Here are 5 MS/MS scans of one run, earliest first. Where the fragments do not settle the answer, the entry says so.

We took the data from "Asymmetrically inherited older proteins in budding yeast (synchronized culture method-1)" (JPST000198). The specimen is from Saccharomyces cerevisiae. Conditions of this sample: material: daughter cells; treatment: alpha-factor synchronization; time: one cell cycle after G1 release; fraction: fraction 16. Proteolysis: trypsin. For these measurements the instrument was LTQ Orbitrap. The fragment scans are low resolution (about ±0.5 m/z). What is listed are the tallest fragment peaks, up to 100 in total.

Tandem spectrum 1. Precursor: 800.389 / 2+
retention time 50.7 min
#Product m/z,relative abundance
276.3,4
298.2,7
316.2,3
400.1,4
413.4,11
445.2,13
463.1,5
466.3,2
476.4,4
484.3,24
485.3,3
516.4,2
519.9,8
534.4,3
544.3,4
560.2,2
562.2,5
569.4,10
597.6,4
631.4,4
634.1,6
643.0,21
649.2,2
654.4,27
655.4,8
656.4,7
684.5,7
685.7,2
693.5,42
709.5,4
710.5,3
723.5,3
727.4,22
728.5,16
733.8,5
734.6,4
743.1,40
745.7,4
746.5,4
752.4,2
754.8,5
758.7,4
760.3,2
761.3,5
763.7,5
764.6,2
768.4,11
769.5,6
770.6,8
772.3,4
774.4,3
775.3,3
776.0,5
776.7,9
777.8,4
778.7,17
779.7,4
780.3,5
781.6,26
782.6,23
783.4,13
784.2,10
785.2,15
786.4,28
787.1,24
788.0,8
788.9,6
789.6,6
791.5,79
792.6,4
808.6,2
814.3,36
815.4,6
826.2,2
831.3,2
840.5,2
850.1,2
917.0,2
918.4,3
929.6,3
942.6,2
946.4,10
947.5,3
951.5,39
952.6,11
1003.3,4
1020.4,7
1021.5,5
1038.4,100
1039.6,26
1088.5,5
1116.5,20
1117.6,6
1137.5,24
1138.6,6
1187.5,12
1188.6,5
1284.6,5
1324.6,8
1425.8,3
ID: DVTFVSHC[Carbamidomethyl]GIAHTR, probability 99%
Ions assigned: 276.3 y2+, 413.4 y3+, 484.3 y4+, 654.4 y6+, 814.3 y7+, 951.5 y8+, 1038.4 y9+, 519.9 y9++, 1137.5 y10+, 569.4 y10++, 1284.6 y11+, 643.0 y11++, 693.5 y12++, 743.1 y13++, 316.2 b3+, 463.1 b4+, 562.2 b5+, 786.4 b7+, 946.4 b8+, 1116.5 b10+, 1187.5 b11+, 1324.6 b12+, 466.3 y4-H2O+, 1020.4 y9-H2O+, 298.2 b3-H2O+, 445.2 b4-H2O+, 544.3 b5-H2O+, 631.4 b6-H2O+, 768.4 b7-H2O+, 918.4 a8+, 1088.5 a10+, 791.5 p-H2O++, 485.3 y4+ iso1, 655.4 y6+ iso1, 769.5 b7-H2O+ iso1, 815.4 y7+ iso1, 947.5 b8+ iso1, 952.6 y8+ iso1, 1117.6 b10+ iso1, 1138.6 y10+ iso1, 1188.6 b11+ iso1

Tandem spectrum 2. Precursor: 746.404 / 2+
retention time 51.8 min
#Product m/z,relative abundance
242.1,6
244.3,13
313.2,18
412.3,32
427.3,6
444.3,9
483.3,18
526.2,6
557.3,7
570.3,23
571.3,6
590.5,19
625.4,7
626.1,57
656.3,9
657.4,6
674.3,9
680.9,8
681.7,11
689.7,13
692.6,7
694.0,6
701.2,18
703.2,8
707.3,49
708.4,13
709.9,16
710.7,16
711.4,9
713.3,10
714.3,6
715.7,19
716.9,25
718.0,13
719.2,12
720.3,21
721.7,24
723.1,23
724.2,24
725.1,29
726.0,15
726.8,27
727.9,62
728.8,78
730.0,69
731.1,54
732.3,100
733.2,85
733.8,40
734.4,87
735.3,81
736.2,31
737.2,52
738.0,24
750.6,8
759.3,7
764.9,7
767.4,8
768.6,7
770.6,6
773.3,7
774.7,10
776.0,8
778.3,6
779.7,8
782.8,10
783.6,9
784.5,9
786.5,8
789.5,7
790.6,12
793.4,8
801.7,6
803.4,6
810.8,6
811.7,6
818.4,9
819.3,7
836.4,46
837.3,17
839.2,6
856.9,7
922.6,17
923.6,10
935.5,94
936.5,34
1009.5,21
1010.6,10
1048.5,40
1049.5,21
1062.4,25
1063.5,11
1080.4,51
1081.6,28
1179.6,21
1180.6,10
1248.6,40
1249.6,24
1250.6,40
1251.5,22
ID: LQAMIVEHSAPAPK, probability 99%
Ions assigned: 244.3 y2+, 412.3 y4+, 483.3 y5+, 570.3 y6+, 707.3 y7+, 836.4 y8+, 935.5 y9+, 1048.5 y10+, 1179.6 y11+, 590.5 y11++, 1250.6 y12+, 626.1 y12++, 242.1 b2+, 313.2 b3+, 444.3 b4+, 557.3 b5+, 656.3 b6+, 922.6 b8+, 1009.5 b9+, 1080.4 b10+, 1248.6 b12+, 818.4 y8-H2O+, 680.9 y13-H2O++, 427.3 b4-NH3+, 767.4 b7-H2O+, 737.2 p-H2O++, 571.3 y6+ iso1, 708.4 y7+ iso1, 837.3 y8+ iso1, 923.6 b8+ iso1, 936.5 y9+ iso1, 1010.6 b9+ iso1, 1049.5 y10+ iso1, 1081.6 b10+ iso1, 1180.6 y11+ iso1, 1249.6 b12+ iso1, 1251.5 y12+ iso1

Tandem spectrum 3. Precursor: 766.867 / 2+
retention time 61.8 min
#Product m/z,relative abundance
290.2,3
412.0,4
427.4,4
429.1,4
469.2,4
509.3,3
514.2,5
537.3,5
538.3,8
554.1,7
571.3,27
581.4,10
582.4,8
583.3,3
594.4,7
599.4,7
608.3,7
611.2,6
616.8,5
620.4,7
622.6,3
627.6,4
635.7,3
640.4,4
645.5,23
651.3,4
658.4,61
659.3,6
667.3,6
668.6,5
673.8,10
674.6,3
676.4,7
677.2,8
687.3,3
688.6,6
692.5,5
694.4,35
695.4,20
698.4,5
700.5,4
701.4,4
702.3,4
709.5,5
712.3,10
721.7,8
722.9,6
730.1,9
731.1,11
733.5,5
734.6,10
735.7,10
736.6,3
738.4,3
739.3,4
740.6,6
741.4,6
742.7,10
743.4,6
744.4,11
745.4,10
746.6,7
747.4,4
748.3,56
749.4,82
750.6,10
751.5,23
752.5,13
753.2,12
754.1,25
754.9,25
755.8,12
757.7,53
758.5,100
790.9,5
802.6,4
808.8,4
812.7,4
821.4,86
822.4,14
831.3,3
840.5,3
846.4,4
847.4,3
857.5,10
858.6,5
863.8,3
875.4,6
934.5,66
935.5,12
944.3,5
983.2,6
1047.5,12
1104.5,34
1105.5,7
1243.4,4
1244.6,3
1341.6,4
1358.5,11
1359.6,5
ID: WGGQGLLYSGSHDR, probability 99%
Ions assigned: 290.2 y2+, 427.4 y3+, 514.2 y4+, 571.3 y5+, 658.4 y6+, 821.4 y7+, 934.5 y8+, 1047.5 y9+, 1104.5 y10+, 645.5 y12++, 673.8 y13++, 429.1 b4+, 599.4 b6+, 712.3 b7+, 875.4 b8+, 1358.5 b13+, 640.4 y6-H2O+, 412.0 b4-NH3+, 469.2 b5-NH3+, 581.4 b6-H2O+, 694.4 b7-H2O+, 857.5 b8-H2O+, 1341.6 b13-NH3+, 757.7 p-H2O++, 659.3 y6+ iso1, 822.4 y7+ iso1, 935.5 y8+ iso1, 1105.5 y10+ iso1, 1359.6 b13+ iso1

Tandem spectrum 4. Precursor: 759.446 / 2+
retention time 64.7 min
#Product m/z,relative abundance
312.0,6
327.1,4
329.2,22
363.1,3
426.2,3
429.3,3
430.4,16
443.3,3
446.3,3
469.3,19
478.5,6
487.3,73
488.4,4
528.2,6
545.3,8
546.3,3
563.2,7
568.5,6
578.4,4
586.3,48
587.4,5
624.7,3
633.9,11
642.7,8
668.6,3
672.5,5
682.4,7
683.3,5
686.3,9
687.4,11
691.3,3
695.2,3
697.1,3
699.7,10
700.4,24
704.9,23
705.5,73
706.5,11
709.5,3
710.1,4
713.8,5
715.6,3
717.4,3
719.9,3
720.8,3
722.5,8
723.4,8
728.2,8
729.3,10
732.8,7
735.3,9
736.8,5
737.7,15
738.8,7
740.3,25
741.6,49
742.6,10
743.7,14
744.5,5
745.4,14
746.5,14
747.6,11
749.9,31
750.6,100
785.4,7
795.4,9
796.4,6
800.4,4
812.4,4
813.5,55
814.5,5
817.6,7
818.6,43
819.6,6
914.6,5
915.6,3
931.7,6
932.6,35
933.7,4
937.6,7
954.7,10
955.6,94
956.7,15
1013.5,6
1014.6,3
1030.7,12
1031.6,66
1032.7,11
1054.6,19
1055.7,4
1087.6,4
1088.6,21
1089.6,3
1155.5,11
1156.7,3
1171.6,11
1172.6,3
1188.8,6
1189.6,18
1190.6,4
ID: no confident match

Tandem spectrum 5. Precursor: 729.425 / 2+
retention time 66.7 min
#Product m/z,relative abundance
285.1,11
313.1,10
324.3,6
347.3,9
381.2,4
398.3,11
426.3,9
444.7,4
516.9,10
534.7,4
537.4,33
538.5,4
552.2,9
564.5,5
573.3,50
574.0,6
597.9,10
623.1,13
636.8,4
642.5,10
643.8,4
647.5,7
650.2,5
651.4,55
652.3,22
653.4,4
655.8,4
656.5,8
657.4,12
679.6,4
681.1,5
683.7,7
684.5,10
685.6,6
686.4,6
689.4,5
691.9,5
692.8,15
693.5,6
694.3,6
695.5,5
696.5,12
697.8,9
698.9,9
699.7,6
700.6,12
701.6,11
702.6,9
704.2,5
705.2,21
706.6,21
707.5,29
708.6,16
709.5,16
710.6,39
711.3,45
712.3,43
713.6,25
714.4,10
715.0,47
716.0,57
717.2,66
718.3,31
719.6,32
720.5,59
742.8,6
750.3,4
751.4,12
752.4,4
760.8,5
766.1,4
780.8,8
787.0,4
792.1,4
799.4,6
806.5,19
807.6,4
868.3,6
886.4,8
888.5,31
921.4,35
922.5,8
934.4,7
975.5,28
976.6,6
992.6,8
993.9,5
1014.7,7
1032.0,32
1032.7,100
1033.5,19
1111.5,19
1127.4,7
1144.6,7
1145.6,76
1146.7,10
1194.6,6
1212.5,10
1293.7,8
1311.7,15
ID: unknown